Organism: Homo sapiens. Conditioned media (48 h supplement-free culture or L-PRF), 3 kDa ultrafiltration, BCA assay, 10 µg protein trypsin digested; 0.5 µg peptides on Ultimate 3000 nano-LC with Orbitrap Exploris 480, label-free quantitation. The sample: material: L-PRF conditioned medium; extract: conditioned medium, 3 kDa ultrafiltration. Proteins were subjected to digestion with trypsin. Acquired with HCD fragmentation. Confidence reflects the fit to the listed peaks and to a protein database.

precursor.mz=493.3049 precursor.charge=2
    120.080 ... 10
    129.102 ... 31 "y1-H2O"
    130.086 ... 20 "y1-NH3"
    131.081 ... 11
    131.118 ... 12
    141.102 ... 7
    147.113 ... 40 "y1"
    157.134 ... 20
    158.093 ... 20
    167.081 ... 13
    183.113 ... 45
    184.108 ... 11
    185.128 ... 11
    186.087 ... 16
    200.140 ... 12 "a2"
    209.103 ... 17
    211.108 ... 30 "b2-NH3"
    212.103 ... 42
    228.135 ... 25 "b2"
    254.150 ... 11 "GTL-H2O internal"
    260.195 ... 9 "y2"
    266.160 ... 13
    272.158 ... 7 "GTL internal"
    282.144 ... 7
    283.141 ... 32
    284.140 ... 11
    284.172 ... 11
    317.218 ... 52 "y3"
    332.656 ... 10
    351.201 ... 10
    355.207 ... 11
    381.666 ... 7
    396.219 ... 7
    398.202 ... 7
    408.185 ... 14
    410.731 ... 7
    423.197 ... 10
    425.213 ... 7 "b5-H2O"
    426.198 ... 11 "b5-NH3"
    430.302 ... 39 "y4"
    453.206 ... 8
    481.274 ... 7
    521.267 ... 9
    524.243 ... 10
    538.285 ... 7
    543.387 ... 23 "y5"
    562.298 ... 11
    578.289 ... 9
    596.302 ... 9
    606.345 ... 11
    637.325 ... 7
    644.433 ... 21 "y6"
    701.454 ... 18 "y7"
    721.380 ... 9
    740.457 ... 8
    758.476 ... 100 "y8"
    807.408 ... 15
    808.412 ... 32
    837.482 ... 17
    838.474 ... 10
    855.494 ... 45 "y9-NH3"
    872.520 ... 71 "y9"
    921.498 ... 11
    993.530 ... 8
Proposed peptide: LNGGTLLGLK, 0.99
Error: -1.6 ppm | Intensity explained: 49% | Bond coverage: 9 of 9 | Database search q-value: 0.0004 | Source protein: Alpha-2-macroglobulin (A2M, P01023) | Position in protein: 482-491 | Measured neutral mass: 984.595 Da | Cleavage: one end was not made by the enzyme